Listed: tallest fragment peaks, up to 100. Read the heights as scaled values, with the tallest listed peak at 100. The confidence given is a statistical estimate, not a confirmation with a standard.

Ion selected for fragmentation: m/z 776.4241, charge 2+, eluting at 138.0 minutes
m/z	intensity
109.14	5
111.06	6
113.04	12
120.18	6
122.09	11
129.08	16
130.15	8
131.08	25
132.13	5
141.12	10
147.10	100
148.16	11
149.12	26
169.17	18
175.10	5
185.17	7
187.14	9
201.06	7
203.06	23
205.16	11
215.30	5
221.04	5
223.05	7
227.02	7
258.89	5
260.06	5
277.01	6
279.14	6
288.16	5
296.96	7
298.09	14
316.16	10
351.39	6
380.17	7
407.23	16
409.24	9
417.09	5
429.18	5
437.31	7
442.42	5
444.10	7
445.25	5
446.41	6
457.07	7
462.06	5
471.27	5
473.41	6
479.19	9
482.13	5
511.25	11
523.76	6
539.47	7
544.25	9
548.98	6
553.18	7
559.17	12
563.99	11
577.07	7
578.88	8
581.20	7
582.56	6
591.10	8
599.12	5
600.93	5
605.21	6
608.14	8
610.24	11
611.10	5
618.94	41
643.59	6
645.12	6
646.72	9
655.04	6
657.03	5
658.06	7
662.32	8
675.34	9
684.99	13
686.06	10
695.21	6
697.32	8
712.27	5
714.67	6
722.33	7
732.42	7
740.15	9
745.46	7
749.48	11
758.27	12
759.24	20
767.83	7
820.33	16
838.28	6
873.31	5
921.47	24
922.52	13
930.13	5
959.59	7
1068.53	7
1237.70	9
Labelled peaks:
- 120.18: immonium F
- 129.08: y1-H2O
- 147.10: y1
- 175.10: a2
- 203.06: b2
- 288.16: a3
- 298.09: b3-H2O
- 316.16: b3
- 407.23: y3
- 618.94: y12 2+
- 662.32: y6
- 675.34: y13 2+
- 749.48: y7
- 820.33: y8
- 921.47: y9
- 922.52: y9 M+1
- 1068.53: y10
Best match: DSLPAFTASALAFLK [0.99]
Mods: none
Monoisotopic mass: 1550.8344 Da
Precursor mass error: -0.5 ppm
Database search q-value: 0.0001
Protein's organism: Mus musculus
Observed mass: 1550.834 Da
Residues the ladder does not order: D1-S2, P4-A5, A10-A12, F13-L14

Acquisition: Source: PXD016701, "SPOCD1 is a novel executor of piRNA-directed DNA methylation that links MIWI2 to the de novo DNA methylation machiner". Organism of origin: Mus musculus. Proteolysis: trypsin. Fragment spectra were generated by HCD and measured on Orbitrap Fusion Lumos. MS2 resolution: low (0.5 m/z tolerance).